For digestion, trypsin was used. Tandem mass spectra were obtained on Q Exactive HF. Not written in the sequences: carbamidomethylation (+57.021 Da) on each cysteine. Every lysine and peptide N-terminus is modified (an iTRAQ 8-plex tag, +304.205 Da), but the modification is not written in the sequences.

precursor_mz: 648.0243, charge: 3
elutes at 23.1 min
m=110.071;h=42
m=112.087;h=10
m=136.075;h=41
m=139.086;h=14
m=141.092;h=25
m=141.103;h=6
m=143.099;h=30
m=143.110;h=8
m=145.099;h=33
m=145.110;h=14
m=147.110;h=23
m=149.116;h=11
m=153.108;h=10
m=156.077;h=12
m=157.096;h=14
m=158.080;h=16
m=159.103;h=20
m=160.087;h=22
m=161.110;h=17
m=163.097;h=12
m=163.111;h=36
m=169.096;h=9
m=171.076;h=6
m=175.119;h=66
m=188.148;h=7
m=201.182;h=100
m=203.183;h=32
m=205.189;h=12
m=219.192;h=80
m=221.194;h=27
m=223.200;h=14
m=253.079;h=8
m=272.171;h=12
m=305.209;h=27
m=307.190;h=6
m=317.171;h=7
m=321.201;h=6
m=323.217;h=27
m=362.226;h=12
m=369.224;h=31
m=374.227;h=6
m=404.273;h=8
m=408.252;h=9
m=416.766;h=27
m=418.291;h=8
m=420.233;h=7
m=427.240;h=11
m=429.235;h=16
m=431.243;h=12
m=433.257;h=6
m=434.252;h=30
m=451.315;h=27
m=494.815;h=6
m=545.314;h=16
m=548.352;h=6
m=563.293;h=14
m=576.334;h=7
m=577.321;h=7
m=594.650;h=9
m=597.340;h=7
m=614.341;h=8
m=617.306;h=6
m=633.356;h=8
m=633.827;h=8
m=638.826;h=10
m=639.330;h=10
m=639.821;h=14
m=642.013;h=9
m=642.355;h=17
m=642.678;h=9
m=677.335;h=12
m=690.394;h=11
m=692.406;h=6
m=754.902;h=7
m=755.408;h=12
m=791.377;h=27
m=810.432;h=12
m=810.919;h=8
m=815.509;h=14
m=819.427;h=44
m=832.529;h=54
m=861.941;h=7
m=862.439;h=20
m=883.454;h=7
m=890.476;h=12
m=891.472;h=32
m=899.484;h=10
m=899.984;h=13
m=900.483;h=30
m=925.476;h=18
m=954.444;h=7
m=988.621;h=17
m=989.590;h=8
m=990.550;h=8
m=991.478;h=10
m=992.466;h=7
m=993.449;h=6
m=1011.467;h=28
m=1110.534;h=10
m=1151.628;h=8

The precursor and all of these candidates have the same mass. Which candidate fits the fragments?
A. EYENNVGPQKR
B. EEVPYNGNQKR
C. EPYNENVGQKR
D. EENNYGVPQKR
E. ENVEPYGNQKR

It is D, EENNYGVPQKR. Series b and y, matched ions: 9 for A, 5 for B, 3 for C, 15 for D and 3 for E.

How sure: very high
What each peak is: 175.119 is y1, 832.529 is y4, 136.075 is Y immonium, 434.252 is b1, 1011.467 is b6, 416.766 is y4++, 791.377 is b4, 642.355 is prec-NH3+++, 988.621 is y6, 815.509 is y4-NH3, 563.293 is b2, 677.335 is b3, 755.408 is y10++ isotope, 690.394 is y9++, 1110.534 is b7, 112.087 is R-NH3 immonium, 408.252 is y4-NH3++, 642.013 is prec-H2O+++, 633.356 is y8++, 954.444 is b5, 754.902 is y10++, 494.815 is y6++, 993.449 is b6-H2O